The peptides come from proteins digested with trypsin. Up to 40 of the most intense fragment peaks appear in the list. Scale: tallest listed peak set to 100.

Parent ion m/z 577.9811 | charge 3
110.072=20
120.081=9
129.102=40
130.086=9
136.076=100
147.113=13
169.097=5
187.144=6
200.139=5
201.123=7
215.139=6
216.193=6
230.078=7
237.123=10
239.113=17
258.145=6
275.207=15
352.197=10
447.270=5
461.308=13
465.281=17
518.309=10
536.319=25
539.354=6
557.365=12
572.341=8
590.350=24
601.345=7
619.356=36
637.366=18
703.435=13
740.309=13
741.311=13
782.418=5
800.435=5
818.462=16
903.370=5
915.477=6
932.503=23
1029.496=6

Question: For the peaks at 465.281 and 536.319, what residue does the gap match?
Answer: The spacing of 71.038 matches alanine (A), whose residue mass is 71.037.

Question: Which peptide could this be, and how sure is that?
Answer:
1) HTLLATYNDIESVKK, 0.99

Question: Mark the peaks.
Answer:
y1: 147.113
y2: 275.207
y4: 461.308
y5: 590.350
y6: 703.435
y7: 818.462
y8: 932.503
b2: 239.113
b3: 352.197
b4: 465.281
b5: 536.319
b6: 637.366
b7: 800.435
b9: 1029.496
y1-H2O: 129.102
y1-NH3: 130.086
y5-H2O: 572.341
y8-NH3: 915.477
b4-H2O: 447.270
b5-H2O: 518.309
b6-H2O: 619.356
b7-H2O: 782.418
int(TL-CO): 187.144
int(TL): 215.139
int(ND): 230.078
immonium H: 110.072
immonium Y: 136.076

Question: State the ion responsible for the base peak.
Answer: m/z 136.076 corresponds to immonium Y, i.e. the immonium ion of tyrosine.